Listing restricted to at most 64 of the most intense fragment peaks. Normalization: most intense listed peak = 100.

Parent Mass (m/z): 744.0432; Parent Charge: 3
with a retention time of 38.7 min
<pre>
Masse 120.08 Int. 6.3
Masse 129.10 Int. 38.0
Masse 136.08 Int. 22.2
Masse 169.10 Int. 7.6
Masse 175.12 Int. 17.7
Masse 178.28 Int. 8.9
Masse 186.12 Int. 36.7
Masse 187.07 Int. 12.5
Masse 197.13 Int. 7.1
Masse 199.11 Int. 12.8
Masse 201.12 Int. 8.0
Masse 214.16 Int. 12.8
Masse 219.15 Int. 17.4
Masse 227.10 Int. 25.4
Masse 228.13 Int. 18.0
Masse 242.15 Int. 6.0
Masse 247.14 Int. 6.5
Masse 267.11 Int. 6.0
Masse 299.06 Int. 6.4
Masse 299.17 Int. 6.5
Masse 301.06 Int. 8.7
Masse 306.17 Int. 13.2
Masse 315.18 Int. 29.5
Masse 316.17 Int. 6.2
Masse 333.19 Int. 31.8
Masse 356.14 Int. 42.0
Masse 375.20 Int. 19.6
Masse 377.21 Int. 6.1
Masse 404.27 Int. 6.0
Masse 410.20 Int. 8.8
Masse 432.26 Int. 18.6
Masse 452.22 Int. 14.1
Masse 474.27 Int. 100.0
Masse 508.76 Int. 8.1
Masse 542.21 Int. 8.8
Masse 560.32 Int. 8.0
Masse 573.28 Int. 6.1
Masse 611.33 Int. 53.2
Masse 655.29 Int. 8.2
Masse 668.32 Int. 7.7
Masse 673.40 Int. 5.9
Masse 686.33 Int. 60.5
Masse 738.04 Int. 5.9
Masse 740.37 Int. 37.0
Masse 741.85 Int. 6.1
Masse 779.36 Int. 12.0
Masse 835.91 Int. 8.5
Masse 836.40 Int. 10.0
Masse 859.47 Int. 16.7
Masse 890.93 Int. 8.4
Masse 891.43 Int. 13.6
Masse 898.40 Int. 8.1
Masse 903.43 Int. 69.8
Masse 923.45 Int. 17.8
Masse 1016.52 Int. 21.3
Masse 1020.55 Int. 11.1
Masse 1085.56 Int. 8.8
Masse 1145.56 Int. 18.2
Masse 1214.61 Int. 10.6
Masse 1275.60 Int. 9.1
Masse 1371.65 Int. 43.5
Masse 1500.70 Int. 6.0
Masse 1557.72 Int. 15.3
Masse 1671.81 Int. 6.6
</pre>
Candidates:
  GKFVQIGEPEEIYEHPTTR, firm, 99%
Modified residues: none | Calculated mass: 2229.1066 Da | Matched intensity: 85% | Backbone bonds with an ion: 15 of 18 | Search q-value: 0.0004 | Measured neutral mass: 2229.108 Da
Fragment assignments: 120.08: Imm-F, 136.08: Imm-Y, 169.10: b2-NH3, 175.12: y1, 186.12: b2, 187.07: int(GE), 199.11: int(PT), 214.16: int(QI-CO), 219.15: int(FV-CO), 227.10: int(EP), 228.13: int(VQ), 242.15: int(QI), 247.14: int(FV), 267.11: int(EH), 299.17: int(QIG), 306.17: y5++, 315.18: b3-H2O, 316.17: b3-NH3, 333.19: b3, 356.14: int(EPE), 375.20: int(FVQ), 377.21: y3, 404.27: a4, 432.26: b4, 452.22: y7++, 474.27: y4, 508.76: y8++, 560.32: b5, 573.28: y9++, 611.33: y5, 673.40: b6, 686.33: y11++, 738.04: prec-H2O+++, 740.37: y6, 741.85: y12-H2O++, 779.36: y13++, 835.91: y14++, 836.40: y14++ 13C, 859.47: b8, 890.93: y15-H2O++, 891.43: y15-H2O++ 13C, 903.43: y7, 1016.52: y8, 1085.56: b10, 1145.56: y9, 1214.61: b11, 1371.65: y11, 1500.70: y12, 1557.72: y13

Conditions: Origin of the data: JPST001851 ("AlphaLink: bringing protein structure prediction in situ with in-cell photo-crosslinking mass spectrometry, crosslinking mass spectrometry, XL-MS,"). The sample originates from Escherichia coli. Sample details: run type: fraction series; strain: K12; material: cells; treatment: photo-leucine labelling and in-cell UV crosslinking; dose: 0.75 mM photo-leucine; time: 22 h growth; medium: M9 minimal medium with 0.2% glucose; extract: membrane fraction, crosslinked peptides enriched by SCX and SEC; fraction: SCX20_SEC10. The sample was digested using trypsin. Spectra from Orbitrap Fusion Lumos.